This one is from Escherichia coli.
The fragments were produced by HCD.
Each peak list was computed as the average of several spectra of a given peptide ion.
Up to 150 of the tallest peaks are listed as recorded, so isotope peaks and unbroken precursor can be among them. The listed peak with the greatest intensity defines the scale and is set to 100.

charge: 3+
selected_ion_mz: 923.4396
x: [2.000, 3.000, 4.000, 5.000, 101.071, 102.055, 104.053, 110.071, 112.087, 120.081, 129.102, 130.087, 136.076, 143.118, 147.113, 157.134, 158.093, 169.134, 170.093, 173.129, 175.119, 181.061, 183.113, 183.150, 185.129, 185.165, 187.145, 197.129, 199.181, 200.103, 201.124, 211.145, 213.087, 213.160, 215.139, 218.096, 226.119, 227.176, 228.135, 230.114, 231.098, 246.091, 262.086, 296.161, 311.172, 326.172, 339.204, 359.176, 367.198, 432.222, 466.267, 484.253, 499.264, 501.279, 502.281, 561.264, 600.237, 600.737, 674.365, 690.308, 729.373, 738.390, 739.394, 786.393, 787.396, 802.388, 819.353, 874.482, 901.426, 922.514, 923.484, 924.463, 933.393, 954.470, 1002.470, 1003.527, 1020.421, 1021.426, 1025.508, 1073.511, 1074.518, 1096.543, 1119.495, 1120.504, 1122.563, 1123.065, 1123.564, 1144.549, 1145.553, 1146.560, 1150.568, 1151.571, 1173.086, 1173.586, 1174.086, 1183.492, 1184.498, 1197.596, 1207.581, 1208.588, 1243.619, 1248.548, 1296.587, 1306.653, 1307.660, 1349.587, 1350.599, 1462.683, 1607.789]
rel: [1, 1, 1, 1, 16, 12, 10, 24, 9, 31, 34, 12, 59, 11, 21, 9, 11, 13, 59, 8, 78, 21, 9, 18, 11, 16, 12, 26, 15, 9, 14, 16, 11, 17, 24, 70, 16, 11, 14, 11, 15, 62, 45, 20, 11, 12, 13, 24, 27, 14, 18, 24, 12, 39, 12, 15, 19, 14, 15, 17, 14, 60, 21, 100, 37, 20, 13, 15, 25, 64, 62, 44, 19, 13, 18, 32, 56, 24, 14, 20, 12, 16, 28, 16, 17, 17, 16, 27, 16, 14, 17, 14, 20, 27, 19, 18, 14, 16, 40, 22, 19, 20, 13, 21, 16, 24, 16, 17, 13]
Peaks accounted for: y1 (175.119), y3 (432.222), y4 (561.264), y5 (690.308), y6 (819.353), y7 (933.393), y8 (1020.421), y9 (1119.495), y10 (1248.548), y11 (1349.587), y12 (1462.683), b3 (296.161), b4 (367.198), b5 (466.267), b7 (674.365), b9 (874.482), b10 (1003.527), b11 (1150.568), b12 (1207.581), b13 (1306.653), y1-NH3 (158.093), a2 (197.129), a4 (339.204), a11 (1122.563), Q immonium (101.071), E immonium (102.055), M immonium (104.053), H immonium (110.071), R-NH3 immonium (112.087), y8 isotope (1021.426), y9 isotope (1120.504), a11 isotope (1123.564), b11 isotope (1151.571), b12 isotope (1208.588), b13 isotope (1307.660), y11 isotope (1350.599)
Best hit: Q(-17.03)LAAVAHSLEM(+15.99)GVLTEVSNEEEQER (99%)
Modified residues: cyclisation to pyroglutamate on Q1 and oxidation on M11; Formula: C115H186N32O45S; Theoretical neutral mass: 2767.2971 Da; Bond coverage: 19 of 24; Species: Escherichia coli; Order taken from the database: Q1-A3, A6-H7, S8-L9, Q23-E24